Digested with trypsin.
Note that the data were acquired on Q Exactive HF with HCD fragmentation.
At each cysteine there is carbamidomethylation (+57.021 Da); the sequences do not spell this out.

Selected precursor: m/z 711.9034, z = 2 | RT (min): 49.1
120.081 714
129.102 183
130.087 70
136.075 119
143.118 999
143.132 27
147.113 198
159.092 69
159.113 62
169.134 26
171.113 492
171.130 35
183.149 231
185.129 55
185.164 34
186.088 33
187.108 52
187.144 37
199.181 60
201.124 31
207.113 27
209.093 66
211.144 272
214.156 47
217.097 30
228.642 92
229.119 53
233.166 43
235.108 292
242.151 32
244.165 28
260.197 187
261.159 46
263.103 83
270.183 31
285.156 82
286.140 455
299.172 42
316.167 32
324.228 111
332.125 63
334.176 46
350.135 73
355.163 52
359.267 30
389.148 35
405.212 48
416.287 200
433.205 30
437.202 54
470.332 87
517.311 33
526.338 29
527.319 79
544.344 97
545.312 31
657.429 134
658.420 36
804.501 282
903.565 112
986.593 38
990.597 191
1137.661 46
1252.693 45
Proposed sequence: GLDFSVFLQGVLK - 99%
Molecular formula: C68H107N15O18; Explained intensity: 78%
Fragment matches: 147.113: y1, 260.197: y2, 359.267: y3, 416.287: y4, 544.344: y5, 657.429: y6, 804.501: y7, 903.565: y8, 990.597: y9, 1137.661: y10, 1252.693: y11, 171.113: b2, 286.140: b3, 433.205: b4, 129.102: y1-H2O, 130.087: y1-NH3, 527.319: y5-NH3, 143.118: a2, 405.212: a4, 159.113: internal SV-CO, 186.088: internal QG, 187.108: internal SV, 201.124: internal LD-CO, 207.113: internal FS-CO, 214.156: internal LQ-CO, 217.097: internal FS-H2O, 229.119: internal LD, 233.166: internal FL-CO, 235.108: internal FS, 242.151: internal LQ, 261.159: internal FL, 263.103: internal DF, 270.183: internal GVL, 285.156: internal QGV, 299.172: internal LQG, 316.167: internal FSV-H2O, 332.125: internal DFS-H2O, 334.176: internal FSV, 350.135: internal DFS, 120.081: imm(F)